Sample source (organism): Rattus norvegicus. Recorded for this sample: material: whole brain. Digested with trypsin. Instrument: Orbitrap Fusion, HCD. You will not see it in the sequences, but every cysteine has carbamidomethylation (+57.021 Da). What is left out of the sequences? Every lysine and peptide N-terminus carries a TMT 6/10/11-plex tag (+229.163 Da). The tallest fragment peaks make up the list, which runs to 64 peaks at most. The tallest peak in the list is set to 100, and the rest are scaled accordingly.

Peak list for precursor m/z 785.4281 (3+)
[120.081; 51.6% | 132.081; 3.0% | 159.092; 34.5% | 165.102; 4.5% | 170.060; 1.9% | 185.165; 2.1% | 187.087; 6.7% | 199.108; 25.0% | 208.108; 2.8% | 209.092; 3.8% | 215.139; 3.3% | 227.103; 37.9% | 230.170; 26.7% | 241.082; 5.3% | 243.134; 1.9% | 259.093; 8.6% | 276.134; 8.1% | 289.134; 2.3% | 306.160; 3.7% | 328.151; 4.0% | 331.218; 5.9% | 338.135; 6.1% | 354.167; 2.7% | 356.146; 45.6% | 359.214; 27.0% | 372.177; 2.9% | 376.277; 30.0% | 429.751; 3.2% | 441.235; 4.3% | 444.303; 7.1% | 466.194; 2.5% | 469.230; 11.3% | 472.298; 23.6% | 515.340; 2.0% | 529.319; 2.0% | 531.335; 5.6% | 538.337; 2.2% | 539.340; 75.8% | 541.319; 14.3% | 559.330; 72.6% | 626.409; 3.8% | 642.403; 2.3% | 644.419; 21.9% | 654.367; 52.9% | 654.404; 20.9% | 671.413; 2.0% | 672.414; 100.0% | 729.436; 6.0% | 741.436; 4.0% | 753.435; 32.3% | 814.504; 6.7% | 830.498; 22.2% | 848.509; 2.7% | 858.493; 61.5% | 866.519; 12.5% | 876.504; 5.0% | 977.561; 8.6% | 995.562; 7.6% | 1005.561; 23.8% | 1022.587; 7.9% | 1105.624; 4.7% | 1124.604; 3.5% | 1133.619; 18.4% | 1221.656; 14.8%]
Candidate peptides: {"EISLWFQPEELVDYK": "very strong"}
Theoretical neutral mass: 2353.2611 Da | Mass error: +0.6 ppm | Explained intensity: 92% | Cleavages seen: 14 of 14 | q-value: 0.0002 | From protein: Nucleoside diphosphate kinase A (Nme1, Q05982) | Measured neutral mass: 2353.262 Da
Annotated peaks: immonium F (120.081); immonium W (159.092); internal PE-CO (199.108); internal PE-H2O (209.092); internal EL-CO (215.139); internal PE (227.103); intact tag (230.170); internal EE-H2O (241.082); internal EL (243.134); internal EE (259.093); internal FQ (276.134); a1 (331.218); internal PEE-H2O (338.135); internal EEL-H2O (354.167); internal PEE (356.146); b1 (359.214); internal EEL (372.177); y1 (376.277); a2 (444.303); internal PEEL (469.230); b2 (472.298); a3 (531.335); y2 (539.340); b3-H2O (541.319); b3 (559.330); a4 (644.419); y3 (654.367); b4-H2O (654.404); b4 (672.414); y4 (753.435); a5 (830.498); y5-H2O (848.509); b5 (858.493); y5 (866.519); a6 (977.561); y6 (995.562); b6 (1005.561); a7 (1105.624); y7 (1124.604); b7 (1133.619); y8 (1221.656)